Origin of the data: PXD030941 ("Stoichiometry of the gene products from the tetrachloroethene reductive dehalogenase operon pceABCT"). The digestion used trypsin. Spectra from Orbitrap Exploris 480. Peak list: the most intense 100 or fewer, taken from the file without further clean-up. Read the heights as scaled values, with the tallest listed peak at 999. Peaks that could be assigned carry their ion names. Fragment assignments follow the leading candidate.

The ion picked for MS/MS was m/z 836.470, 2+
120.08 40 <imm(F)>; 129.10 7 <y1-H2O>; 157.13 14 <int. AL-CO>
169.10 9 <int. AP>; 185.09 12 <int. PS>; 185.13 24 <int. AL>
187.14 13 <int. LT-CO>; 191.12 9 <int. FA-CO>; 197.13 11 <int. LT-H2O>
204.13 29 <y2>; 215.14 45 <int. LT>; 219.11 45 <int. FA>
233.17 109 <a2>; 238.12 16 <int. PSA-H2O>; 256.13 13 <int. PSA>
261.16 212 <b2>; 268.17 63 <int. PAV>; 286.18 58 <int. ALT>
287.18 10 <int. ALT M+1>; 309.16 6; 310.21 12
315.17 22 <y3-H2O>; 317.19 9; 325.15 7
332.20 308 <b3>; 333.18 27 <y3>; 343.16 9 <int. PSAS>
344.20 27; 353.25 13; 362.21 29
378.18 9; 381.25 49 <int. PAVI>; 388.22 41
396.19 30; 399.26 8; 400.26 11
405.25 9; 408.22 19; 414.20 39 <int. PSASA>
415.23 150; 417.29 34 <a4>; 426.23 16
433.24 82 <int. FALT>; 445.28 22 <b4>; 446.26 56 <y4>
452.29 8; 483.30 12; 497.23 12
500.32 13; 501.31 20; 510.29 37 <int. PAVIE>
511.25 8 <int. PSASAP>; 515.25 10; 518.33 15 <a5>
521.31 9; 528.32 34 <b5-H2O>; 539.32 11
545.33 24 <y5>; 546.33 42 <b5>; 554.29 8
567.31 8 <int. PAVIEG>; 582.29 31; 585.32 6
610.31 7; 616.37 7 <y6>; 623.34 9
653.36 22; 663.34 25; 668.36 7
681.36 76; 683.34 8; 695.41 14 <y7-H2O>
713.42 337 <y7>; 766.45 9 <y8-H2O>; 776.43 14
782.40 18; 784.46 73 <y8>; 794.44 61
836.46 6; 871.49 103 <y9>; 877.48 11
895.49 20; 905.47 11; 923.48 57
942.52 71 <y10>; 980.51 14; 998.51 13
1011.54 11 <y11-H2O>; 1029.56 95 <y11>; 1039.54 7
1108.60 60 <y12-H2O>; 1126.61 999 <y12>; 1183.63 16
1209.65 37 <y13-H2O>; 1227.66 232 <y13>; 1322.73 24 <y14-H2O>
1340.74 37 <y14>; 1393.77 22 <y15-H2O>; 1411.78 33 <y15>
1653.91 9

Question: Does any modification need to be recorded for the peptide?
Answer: No, none.

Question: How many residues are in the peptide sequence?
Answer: Peptide length = 17 residues.

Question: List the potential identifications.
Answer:
1) IFALTPSASAPAVIEGK, probability 99%